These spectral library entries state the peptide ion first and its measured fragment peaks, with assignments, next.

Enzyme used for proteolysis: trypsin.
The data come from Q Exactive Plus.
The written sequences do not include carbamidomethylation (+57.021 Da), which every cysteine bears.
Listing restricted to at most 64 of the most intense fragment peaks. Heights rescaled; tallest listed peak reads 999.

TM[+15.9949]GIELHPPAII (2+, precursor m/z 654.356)
```text
> 101.071 54;
> 102.055 96 [Imm-E];
> 110.072 200 [Imm-H];
> 115.087 50;
> 120.081 379;
> 124.039 42;
> 129.102 201;
> 131.081 127;
> 132.102 113 [y(1)];
> 136.076 177;
> 143.119 46;
> 147.113 121;
> 150.055 197;
> 151.062 189;
> 157.097 175;
> 157.133 49;
> 159.076 119;
> 159.090 50;
> 168.065 42;
> 183.149 191;
> 185.092 197 [b(2)-CH4SO];
> 185.127 43;
> 187.144 44;
> 201.124 47;
> 204.134 82;
> 211.144 285;
> 214.053 438;
> 227.175 43 [y(2)-H2O];
> 231.113 42;
> 245.185 108 [y(2)];
> 249.089 389 [b(2)];
> 268.165 42;
> 306.110 162 [b(3)];
> 318.148 42 [int. M[+15.9949]GI];
> 379.230 156 [int. PPAI];
> 391.203 172;
> 416.211 177;
> 419.193 48 [b(4)];
> 486.266 101;
> 492.268 522;
> 510.328 999 [y(5)];
> 532.266 131 [b(10)(2+)];
> 547.303 54;
> 550.296 144;
> 694.379 82;
> 701.854 93;
> 716.373 43;
> 737.381 44;
> 758.414 48;
> 760.467 103 [y(7)];
> 780.366 43 [b(7)-H2O];
> 789.417 95;
> 795.414 42;
> 796.430 44;
> 798.378 126 [b(7)];
> 815.434 89;
> 886.479 134;
> 889.509 179 [y(8)];
> 928.521 113;
> 983.537 309;
> 1002.586 85 [y(9)];
> 1059.617 528 [y(10)];
> 1063.507 136 [b(10)];
> 1064.526 51
```
Probability correct: 0.99